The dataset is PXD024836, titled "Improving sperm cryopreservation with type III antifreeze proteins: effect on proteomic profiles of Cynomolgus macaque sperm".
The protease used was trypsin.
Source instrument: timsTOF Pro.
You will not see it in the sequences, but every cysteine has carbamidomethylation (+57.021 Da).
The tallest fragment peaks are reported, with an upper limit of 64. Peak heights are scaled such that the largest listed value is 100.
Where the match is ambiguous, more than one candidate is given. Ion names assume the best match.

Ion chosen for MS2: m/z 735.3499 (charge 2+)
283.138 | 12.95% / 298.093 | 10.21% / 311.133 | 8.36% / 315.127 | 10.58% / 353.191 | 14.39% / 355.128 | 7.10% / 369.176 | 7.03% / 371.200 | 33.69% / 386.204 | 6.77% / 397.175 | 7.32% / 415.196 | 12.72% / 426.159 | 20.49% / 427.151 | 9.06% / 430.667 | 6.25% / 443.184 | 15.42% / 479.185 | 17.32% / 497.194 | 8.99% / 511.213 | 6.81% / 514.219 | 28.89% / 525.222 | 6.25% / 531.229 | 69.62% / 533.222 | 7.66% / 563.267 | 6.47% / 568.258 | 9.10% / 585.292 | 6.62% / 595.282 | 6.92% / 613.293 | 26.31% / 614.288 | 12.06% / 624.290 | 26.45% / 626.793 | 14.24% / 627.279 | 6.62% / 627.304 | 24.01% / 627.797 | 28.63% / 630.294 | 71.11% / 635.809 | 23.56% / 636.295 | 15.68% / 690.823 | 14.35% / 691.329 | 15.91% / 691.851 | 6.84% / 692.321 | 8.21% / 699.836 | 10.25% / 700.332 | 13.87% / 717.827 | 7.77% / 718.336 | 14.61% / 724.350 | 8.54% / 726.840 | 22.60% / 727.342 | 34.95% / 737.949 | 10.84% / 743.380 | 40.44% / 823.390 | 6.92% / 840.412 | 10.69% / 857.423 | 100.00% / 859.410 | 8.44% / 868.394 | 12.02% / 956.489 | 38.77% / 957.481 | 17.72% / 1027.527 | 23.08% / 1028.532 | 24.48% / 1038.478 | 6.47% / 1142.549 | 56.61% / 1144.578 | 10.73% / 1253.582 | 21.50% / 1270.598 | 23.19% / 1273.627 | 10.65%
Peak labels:
y3+	371.200
y4+	531.229
y5+	630.294
y6+	743.380
y7+	857.423
y8+	956.489
y9+	1027.527
y10+	1142.549
y11+	1270.598
y11++	635.809
y12++	699.836
b4+	443.184
b5+	514.219
b6+	613.293
b8+	840.412
y3-H2O+	353.191
y10-NH3++	563.267
y11-NH3+	1253.582
y12-H2O++	690.823
y12-NH3++	691.329
b3-NH3+	311.133
b4-NH3+	426.159
b5-NH3+	497.194
b6-H2O+	595.282
b8-NH3+	823.390
a6+	585.292
precursor-NH3++	726.840
CH internal	298.093
QDA internal	315.127
y12++ iso1	700.332
precursor-NH3++ iso1	727.342
y9+ iso1	1028.532
Peptide: AQQDAVNIVCHSK
ID confidence: 0.99
Mods: only the fixed ones
Chemical formula: C60H100N20O21S
Calculated mass: 1468.7093 Da
Precursor mass error: -16.3 ppm
Matched intensity: 69%
Measured neutral mass: 1468.685 Da
Termini: one end was not made by the enzyme
Order not shown by the fragments: H11-K13